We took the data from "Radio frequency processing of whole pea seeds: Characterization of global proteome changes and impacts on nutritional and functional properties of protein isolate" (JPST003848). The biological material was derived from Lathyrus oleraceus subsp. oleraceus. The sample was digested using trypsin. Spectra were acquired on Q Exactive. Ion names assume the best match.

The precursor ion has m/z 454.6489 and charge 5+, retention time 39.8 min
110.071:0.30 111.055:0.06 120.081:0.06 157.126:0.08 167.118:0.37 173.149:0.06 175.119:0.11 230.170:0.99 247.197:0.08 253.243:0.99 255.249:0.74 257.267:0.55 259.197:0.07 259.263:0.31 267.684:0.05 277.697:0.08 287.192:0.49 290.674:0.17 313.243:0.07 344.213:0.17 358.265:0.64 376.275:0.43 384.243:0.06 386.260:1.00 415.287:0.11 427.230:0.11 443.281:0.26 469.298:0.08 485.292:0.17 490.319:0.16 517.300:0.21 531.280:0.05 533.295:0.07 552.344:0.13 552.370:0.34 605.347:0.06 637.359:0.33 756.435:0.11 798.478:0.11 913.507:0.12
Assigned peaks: 110.07 -> imm. H, 120.08 -> imm. F, 175.12 -> y1, 230.17 -> intact tag, 290.67 -> b3^2, 344.21 -> b1, 415.29 -> a2, 427.23 -> b6-H2O^2, 443.28 -> b2, 552.34 -> a3, 637.36 -> b4, 798.48 -> y4, 913.51 -> y5
Candidate sequences:
  (+229.16)-NVHGFSLGDSLDEHK(+229.16)R, probability 90%
Elemental formula: C93[13C]8H159N27[15N]2O30
Calculated monoisotopic mass: 2268.2017 Da
Precursor error: +2.8 ppm
Bonds covered: 7 of 15
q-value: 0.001
Residues whose order the peaks leave open: F5-L11, E13-K15